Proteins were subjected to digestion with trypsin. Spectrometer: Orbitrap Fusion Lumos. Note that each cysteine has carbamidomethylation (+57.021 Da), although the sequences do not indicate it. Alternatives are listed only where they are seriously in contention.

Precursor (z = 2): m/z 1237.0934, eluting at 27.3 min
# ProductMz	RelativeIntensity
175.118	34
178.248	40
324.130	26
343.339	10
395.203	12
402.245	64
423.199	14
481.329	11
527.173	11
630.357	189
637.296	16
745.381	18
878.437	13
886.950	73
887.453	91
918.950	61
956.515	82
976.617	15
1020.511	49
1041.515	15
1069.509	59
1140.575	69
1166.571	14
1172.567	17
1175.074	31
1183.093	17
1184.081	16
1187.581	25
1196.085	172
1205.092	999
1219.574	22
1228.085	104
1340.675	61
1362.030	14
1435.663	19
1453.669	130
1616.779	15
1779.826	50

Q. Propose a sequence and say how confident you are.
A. EGHVVDRFEPTADM(ox)KDVEAGVR (confidence 0.99)

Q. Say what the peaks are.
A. y1+ (175.118); y4+ (402.245); y6+ (630.357); y7+ (745.381); y9+ (1020.511); y16++ (918.950); y21++ (1172.567); b3+ (324.130); b4+ (423.199); b6+ (637.296); b9+ (1069.509); b10+ (1166.571); b13+ (1453.669); y9-CH4SO+ (956.515); y13-CH4SO+ (1340.675); y16-CH4SO++ (886.950); y21-CH4SO++ (1140.575); b13-H2O+ (1435.663); b16-CH4SO+ (1779.826); a4+ (395.203); a9+ (1041.515); p-CH4SO++ (1205.092); p-H2O++ (1228.085); y16-CH4SO++ 13C (887.453)

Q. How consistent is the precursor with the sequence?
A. The mass error is +0.8 ppm, as the calculated m/z is 1237.0924.

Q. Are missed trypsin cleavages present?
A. Cleavage did not occur after R7 and K15; the total is 2.

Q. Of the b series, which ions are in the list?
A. b3, b4, b6, b9, b10 and b13.